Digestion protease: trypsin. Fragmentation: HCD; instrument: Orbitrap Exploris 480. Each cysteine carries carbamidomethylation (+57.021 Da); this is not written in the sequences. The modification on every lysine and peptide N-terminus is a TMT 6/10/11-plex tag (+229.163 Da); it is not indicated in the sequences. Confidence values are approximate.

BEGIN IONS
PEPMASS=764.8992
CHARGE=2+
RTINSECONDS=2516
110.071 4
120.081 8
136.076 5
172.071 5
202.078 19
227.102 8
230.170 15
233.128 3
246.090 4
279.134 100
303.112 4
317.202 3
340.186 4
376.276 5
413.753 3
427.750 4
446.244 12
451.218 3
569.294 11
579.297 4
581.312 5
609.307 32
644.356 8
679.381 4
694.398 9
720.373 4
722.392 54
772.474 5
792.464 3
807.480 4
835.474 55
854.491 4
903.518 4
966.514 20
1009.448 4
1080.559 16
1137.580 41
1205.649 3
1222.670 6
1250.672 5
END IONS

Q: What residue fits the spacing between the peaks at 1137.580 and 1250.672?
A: It works out to 113.092, which fits leucine or isoleucine (L/I) (residue mass 113.084).

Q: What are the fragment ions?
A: 136.076 [imm(Y)]; 172.071 [int NG]; 230.170 [tag ion]; 246.090 [int MN]; 279.134 [y2]; 303.112 [int MNG]; 317.202 [b1]; 446.244 [b2]; 581.312 [a3]; 609.307 [b3]; 694.398 [a4]; 722.392 [b4]; 807.480 [a5]; 835.474 [b5]; 966.514 [b6]; 1080.559 [b7]; 1137.580 [b8]; 1222.670 [a9]; 1250.672 [b9]

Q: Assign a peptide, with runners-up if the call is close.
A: SEYILMNGIPY
ID confidence: 0.99

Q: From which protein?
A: D-alanine--D-alanine ligase (ddl, A0A411DPG0, Chryseobacterium indologenes), residues 276 to 286 (not unique: other genes encoding it, 1).

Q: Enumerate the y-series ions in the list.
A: y2.